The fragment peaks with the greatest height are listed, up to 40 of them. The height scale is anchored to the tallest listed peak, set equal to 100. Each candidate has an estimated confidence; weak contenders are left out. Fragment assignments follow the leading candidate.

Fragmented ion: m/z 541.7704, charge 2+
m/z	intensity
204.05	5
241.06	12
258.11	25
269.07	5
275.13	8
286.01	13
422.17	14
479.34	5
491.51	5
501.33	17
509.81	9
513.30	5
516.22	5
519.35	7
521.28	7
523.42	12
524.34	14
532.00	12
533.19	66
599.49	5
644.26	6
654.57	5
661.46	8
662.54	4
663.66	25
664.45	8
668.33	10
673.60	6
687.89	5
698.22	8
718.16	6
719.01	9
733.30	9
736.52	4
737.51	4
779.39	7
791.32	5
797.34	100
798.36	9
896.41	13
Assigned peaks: y2 204.05 | a2 or y3-17 258.11 | b2-17 269.07 | y3 275.13 | b2 286.01 | y4 422.17 | y5 521.28 | precursor-18^2 533.19 | b5-17 644.26 | y6 668.33 | y7-18 779.39 | b6-17 791.32 | y7 797.34 | y7 iso1 798.36 | y8 896.41
Putative IDs:
#1 WVEM[+15.9949]VFAGK: high
Error: -0.4 ppm
Explained intensity: 58%
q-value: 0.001
Observed mass: 1081.526 Da

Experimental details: Cleaved with trypsin. Measured on LTQ Orbitrap Velos (CID). Low-resolution MS/MS; allow 0.5 m/z on fragment masses.